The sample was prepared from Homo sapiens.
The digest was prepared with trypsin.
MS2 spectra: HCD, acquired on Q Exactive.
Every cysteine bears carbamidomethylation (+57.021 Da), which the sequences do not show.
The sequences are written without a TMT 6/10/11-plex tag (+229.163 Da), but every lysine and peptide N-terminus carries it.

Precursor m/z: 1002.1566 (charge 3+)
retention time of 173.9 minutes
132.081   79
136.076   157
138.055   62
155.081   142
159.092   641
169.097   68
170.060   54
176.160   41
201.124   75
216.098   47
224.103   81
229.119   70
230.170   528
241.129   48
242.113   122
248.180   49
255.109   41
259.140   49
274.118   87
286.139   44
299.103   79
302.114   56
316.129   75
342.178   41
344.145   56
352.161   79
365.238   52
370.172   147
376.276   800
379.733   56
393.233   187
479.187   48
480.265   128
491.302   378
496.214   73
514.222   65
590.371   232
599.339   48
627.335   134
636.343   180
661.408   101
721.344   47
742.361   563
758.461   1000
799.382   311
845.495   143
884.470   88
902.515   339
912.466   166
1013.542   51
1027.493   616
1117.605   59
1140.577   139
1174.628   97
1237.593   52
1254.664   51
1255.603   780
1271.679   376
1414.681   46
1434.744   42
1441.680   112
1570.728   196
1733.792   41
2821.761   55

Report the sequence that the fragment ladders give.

The neutral mass of the precursor (m/z 1002.1566, 3+) is 3003.448 Da.

y ladder from the C-terminus, baseline water + proton = 19.018:
y1 376.276: +357.258 = K(+229.16)
y2 491.302: +115.026 = D
y3 590.371: +99.069 = V
y4 661.408: +71.037 = A
y5 758.461: +97.053 = P
y6 845.495: +87.034 = S
y7 902.515: +57.020 = G
y9 1117.605: +215.090 = a mass that would fit N + T, or Q + S
y10 1174.628: +57.023 = G
y11 1271.679: +97.051 = P
y12 1434.744: +163.065 = Y
Final y -> MH+: 1569.71 = a gap, left open

b ladder, read from the N-terminal end, beginning with a proton (1.007):
b1 393.233: +392.226 = Y with the terminal +229.16
b2 480.265: +87.032 = S
b3 627.335: +147.070 = F
b4 742.361: +115.026 = D
b5 799.382: +57.021 = G
b6 912.466: +113.084 = L/I
b7 1027.493: +115.027 = D
b8 1140.577: +113.084 = L/I
b9 1255.603: +115.026 = D
b10 1441.680: +186.077 = W
b11 1570.728: +129.048 = E
b12 1733.792: +163.064 = Y

Result: YSFDGLDLDWEYPG{215.090}GSPAVDK, incomplete where a mass is shown. Mass does not tell L from I, so L stands for either.

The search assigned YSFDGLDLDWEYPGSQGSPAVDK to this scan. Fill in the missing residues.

SQ weighs 215.091, for the gap of 215.090.
Whole peptide: calculated 3003.454 Da, measured 3003.448.

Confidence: very high, 99%
Fragment annotation: 136.076 -> imm(Y), 155.081 -> int. PG, 159.092 -> imm(W), 169.097 -> int. PA, 201.124 -> int. LD-CO, 216.098 -> int. SQ, 224.103 -> int. PGS-H2O, 229.119 -> int. LD, 230.170 -> intact tag, 242.113 -> int. PGS, 274.118 -> int. DW-CO, 286.139 -> int. DGL, 302.114 -> int. DW, 316.129 -> int. WE, 344.145 -> int. DLD, 365.238 -> a1, 370.172 -> int. PGSQ, 376.276 -> y1, 379.733 -> y5++, 393.233 -> b1, 480.265 -> b2, 491.302 -> y2, 514.222 -> int. PGSQGS, 590.371 -> y3, 599.339 -> a3, 627.335 -> b3, 636.343 -> y11++, 661.408 -> y4, 742.361 -> b4, 758.461 -> y5, 799.382 -> b5, 845.495 -> y6, 884.470 -> a6, 902.515 -> y7, 912.466 -> b6, 1013.542 -> y8-NH3, 1027.493 -> b7, 1117.605 -> y9, 1140.577 -> b8, 1174.628 -> y10, 1237.593 -> b9-H2O, 1254.664 -> y11-NH3, 1255.603 -> b9, 1271.679 -> y11, 1434.744 -> y12, 1441.680 -> b10, 1570.728 -> b11, 1733.792 -> b12